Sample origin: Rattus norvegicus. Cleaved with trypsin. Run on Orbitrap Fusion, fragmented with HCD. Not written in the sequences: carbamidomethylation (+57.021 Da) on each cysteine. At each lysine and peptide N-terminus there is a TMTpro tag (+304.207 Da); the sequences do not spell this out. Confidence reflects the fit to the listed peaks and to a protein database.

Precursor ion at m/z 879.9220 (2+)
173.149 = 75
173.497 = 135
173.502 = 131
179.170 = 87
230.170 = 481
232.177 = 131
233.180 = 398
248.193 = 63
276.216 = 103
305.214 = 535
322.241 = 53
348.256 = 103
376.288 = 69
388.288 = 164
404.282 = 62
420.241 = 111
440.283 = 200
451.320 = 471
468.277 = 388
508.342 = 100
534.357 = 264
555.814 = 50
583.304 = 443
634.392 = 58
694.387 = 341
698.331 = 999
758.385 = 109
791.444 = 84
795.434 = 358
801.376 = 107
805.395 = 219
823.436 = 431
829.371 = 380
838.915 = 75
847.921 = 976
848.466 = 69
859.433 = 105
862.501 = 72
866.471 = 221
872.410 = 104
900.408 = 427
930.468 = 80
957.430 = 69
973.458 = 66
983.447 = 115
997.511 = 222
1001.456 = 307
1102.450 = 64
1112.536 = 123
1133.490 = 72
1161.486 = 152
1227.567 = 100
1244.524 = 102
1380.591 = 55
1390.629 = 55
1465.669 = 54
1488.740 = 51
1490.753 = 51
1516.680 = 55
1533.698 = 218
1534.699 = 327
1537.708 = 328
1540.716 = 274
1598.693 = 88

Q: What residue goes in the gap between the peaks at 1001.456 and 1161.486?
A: Peak-to-peak difference 160.030; matches cysteine (C) with carbamidomethylation, residue mass 160.031.

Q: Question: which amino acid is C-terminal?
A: Lysine [K].

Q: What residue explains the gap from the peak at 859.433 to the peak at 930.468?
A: The residue mass of alanine (A) is 71.037, which matches the gap of 71.035.

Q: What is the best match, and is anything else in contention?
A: YDDMATCM[Oxidation]K
Conf.: 0.99

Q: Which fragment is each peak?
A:
intact tag 305.214
a1 440.283
y1 451.320
b1 468.277
y2-CH4SO 534.357
b2 583.304
y3-CH4SO 694.387
b3 698.331
y3 758.385
y4-CH4SO 795.434
a4 801.376
b4 829.371
parent-CH4SO++ 847.921
y4 859.433
y5-CH4SO 866.471
a5 872.410
b5 900.408
y5 930.468
a6 973.458
b6-H2O 983.447
y6-CH4SO 997.511
b6 1001.456
y7-CH4SO 1112.536
a7 1133.490
b7 1161.486
y8-CH4SO 1227.567
b8-CH4SO 1244.524

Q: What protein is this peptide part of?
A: 14-3-3 protein theta (Ywhaq, P68255), residues 19 to 27; the same sequence is also encoded elsewhere (other genes: 1).